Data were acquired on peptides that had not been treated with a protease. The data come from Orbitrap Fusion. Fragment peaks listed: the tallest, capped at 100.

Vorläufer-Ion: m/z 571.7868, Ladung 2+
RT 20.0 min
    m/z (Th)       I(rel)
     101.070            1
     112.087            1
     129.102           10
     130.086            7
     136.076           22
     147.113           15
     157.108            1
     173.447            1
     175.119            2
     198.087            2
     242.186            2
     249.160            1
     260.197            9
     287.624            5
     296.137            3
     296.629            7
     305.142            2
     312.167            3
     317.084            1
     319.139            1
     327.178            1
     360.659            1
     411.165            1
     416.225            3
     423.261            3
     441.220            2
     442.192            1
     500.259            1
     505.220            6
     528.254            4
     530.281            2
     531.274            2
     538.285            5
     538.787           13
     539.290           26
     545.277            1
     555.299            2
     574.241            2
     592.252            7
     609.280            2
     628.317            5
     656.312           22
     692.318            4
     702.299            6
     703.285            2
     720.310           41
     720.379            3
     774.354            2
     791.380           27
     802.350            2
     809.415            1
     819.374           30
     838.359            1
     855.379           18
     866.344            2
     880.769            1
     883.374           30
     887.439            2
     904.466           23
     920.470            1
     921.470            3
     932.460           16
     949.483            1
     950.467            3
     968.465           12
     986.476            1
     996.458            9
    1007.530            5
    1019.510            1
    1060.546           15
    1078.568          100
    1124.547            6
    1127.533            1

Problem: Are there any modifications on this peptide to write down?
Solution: Yes. On the peptide: oxidation on M3.

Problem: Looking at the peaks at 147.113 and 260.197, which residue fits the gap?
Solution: The residue matching the gap of 113.084 is leucine or isoleucine (L/I), residue mass 113.084.

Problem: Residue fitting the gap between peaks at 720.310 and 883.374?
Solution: The spacing comes out at 163.064. That corresponds to tyrosine (Y), residue mass 163.063.

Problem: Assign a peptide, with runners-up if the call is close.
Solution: RSM[+15.9949]NSQYLK, almost certain, 99%

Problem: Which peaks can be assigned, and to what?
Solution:
101.07 imm Q
112.09 imm R-NH3
129.10 y1-H2O
130.09 y1-NH3
136.08 imm Y
147.11 y1
242.19 y2-H2O
260.20 y2
287.62 b5-H2O(2+)
296.63 b5(2+)
327.18 b3-CH4SO
360.66 b6(2+)
423.26 y3
441.22 b4-CH4SO
442.19 b7(2+)
505.22 b4
528.25 b5-CH4SO
574.24 b5-H2O
592.25 b5
656.31 b6-CH4SO
692.32 a6
702.30 b6-H2O
703.29 b6-NH3
720.31 b6
819.37 b7-CH4SO
855.38 a7
866.34 b7-NH3
883.37 b7
932.46 b8-CH4SO
968.47 a8
996.46 b8

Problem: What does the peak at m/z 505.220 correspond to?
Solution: The ion at m/z 505.220 is b4, corresponding to the first 4 residues (RSMN), charge 1+.

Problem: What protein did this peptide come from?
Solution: Lysosomal protective protein (CTSA, P10619), residues 375 to 383.